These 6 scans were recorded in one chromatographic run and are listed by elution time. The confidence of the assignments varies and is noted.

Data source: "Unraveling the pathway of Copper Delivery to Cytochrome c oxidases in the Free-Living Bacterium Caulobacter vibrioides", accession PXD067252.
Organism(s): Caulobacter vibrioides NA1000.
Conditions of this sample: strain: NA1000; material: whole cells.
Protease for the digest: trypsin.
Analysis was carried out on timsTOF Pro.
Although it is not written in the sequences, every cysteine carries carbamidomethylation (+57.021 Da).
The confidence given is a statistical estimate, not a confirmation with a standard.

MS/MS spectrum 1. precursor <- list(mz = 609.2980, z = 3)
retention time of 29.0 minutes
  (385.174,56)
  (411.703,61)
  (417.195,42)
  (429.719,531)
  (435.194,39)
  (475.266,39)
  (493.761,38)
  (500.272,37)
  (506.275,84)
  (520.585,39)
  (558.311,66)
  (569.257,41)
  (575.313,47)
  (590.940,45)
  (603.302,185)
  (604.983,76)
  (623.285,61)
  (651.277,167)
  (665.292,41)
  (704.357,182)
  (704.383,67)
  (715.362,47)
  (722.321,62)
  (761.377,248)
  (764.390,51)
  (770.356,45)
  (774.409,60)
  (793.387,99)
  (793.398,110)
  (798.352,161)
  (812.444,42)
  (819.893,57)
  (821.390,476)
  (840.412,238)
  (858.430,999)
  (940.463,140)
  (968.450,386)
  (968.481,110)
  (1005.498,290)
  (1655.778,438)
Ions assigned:
* 603.302 = y5
* 704.357 = y6 +T
* 761.377 = y7 +G
* 858.430 = y8 +P
* 429.719 = y8 2+
* 1005.498 = y9 +F
* 1655.778 = y16
* 665.292 = b7
* 722.321 = b8 +G
* 821.390 = b9 +V
* 968.450 = b10 +F
* 840.412 = y8-H2O
* 793.398 = a9
* 940.463 = a10
* 385.174 = PGTE internal
Interpretation: AVANDHGGVFPGTEEGLR (90%)
PTMs: none
Elemental formula: C78H120N24O27
Cleavages seen: 8 of 17
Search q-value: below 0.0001

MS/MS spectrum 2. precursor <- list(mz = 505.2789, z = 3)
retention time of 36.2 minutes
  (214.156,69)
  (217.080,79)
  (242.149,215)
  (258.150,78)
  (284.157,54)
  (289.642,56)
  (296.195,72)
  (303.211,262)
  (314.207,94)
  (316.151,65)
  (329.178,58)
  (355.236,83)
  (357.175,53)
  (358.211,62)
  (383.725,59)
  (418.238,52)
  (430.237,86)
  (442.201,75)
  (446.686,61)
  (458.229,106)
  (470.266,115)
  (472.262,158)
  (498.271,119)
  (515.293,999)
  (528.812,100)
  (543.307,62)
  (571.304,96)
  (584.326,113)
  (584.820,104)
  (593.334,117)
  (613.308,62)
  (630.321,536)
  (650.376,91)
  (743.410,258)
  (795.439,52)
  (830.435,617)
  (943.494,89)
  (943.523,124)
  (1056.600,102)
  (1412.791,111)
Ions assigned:
* 303.211 = y2 +KR
* 418.238 = y3 +D
* 515.293 = y4 +P
* 258.150 = y4 2+
* 630.321 = y5 +D
* 743.410 = y6 +I
* 830.435 = y7 +S
* 943.523 = y8 +I
* 472.262 = y8 2+
* 1056.600 = y9 +L
* 528.812 = y9 2+
* 1412.791 = y12 +DLQ
* 217.080 = b2 +TD
* 458.229 = b4 +LQ
* 571.304 = b5 +L
* 498.271 = y4-NH3
* 584.326 = y10-NH3 2+
* 214.156 = LQ-CO internal
* 242.149 = LQ internal
* 296.195 = LIS-H2O internal
* 314.207 = LIS internal
* 316.151 = SID internal
* 355.236 = LQL internal
* 357.175 = DLQ internal
Interpretation: TDLQLISIDPDKR (99%)
PTMs: none
Elemental formula: C65H112N18O23
Cleavages seen: 10 of 12
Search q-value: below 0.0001

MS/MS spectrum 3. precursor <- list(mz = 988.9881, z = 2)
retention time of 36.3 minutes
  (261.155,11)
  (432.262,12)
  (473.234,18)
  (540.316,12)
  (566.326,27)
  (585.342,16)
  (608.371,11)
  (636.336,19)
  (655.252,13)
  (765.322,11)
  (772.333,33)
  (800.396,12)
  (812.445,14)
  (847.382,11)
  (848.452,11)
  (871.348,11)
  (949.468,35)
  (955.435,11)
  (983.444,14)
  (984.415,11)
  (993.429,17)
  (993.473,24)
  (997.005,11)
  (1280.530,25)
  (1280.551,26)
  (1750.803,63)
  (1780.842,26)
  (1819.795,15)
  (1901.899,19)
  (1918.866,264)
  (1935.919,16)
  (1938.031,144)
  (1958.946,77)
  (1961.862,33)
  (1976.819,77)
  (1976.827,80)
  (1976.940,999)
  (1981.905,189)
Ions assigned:
* 432.262 = y4
* 847.382 = y8
* 1280.551 = y13
* 1750.803 = y18
* 812.445 = b8
* 566.326 = b6-H2O
Interpretation: LIGQATLDGGGFDDGQSGLR (90%)
PTMs: none
Elemental formula: C83H133N25O31
Cleavages seen: 5 of 19
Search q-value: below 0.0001

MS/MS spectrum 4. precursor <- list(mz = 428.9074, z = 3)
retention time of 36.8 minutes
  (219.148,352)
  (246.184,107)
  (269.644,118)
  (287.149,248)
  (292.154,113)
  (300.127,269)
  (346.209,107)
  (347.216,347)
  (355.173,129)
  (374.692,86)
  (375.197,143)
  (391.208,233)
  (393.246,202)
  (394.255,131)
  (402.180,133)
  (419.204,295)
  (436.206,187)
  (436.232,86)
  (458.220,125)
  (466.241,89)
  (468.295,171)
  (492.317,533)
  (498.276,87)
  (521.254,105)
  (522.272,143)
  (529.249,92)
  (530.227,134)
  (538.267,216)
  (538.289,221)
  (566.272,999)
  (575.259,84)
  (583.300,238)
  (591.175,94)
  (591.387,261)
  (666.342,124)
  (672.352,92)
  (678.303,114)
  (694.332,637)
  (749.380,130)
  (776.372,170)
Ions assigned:
* 246.184 = y2 +VK
* 393.246 = y3 +F
* 492.317 = y4 +V
* 591.387 = y5 +V
* 419.204 = b3 +FRD
* 566.272 = b4 +F
* 694.332 = b5 +Q
* 287.149 = b2-NH3
* 402.180 = b3-NH3
* 776.372 = b6-NH3
* 391.208 = a3
Interpretation: FRDFQVVFVK (99%)
PTMs: none
Elemental formula: C63H93N15O14
Cleavages seen: 6 of 9
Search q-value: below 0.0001

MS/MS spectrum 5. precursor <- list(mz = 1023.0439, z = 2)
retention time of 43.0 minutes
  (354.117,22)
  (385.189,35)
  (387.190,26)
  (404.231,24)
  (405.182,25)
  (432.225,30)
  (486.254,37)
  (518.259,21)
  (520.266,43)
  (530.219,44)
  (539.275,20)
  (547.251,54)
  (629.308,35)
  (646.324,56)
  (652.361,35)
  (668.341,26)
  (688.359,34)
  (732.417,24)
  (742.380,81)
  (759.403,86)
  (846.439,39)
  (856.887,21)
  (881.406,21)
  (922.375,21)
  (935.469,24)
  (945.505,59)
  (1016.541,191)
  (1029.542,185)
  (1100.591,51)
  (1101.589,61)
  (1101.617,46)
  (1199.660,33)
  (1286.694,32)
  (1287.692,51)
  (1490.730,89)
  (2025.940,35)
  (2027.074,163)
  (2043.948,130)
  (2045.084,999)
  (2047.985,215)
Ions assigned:
* 1029.542 = y11
* 1100.591 = y12 +A
* 1199.660 = y13 +V
* 1286.694 = y14 +S
* 432.225 = b4
* 547.251 = b5 +D
* 646.324 = b6 +V
* 759.403 = b7 +I
* 846.439 = b8 +S
* 945.505 = b9 +V
* 1016.541 = b10 +A
* 530.219 = b5-NH3
* 742.380 = b7-NH3
* 404.231 = a4
* 2045.084 = parent
* 1101.589 = y12 iso1
Interpretation: QFGVDVISVAPGPVASGFAAR (90%)
PTMs: none
Elemental formula: C93H145N25O27
Cleavages seen: 7 of 20
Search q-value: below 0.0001

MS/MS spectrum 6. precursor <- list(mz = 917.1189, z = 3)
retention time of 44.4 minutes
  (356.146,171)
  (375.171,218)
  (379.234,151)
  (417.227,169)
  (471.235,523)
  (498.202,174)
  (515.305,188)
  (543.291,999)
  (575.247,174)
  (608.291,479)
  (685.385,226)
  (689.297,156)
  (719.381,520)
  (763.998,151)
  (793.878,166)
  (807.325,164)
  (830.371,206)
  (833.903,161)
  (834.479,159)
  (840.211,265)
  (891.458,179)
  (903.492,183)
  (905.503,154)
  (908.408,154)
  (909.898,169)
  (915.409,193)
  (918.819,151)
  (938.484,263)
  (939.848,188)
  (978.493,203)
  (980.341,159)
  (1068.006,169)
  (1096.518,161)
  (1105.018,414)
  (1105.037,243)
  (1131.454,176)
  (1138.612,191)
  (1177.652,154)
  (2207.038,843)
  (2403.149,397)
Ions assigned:
* 719.381 = y6
* 903.492 = y8 +AI
* 2207.038 = y22
* 2403.149 = y24 +PV
* 543.291 = b6
* 379.234 = PPAI internal
Interpretation: FGAAPVPPAIGGDSM[Oxidation]GGNFSAIIAQEMK (60%); else something unlisted (40%)